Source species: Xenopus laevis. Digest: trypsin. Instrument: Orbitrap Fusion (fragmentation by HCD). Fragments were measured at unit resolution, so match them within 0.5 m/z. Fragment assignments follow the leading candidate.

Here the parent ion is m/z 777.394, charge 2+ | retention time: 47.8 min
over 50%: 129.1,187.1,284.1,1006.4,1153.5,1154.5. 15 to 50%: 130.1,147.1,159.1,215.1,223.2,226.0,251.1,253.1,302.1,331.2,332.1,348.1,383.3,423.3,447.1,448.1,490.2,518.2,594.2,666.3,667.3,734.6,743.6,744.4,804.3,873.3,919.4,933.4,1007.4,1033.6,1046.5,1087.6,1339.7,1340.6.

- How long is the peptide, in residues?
  Length: 16 residues.

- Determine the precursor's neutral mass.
  The neutral mass is 1552.773 Da, from (m/z − 1.00728) × 2.

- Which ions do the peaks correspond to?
  m/z 129.1: y1-H2O
m/z 147.1: y1
m/z 187.1: a2
m/z 215.1: b2
m/z 284.1: b3-H2O
m/z 302.1: b3
m/z 348.1: y4
m/z 383.3: b4-H2O
m/z 447.1: y5
m/z 518.2: y6
m/z 804.3: y9
m/z 919.4: y10
m/z 1006.4: y11
m/z 1007.4: y11 13C
m/z 1153.5: y12
m/z 1154.5: y12 13C
m/z 1339.7: y14
m/z 1340.6: y14 13C

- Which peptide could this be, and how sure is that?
  TLSVFSDGTQAVSGGK
Probability correct: 99%

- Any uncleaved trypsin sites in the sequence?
  No missed sites.

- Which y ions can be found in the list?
  y1, y4, y5, y6, y9, y10, y11, y12 and y14.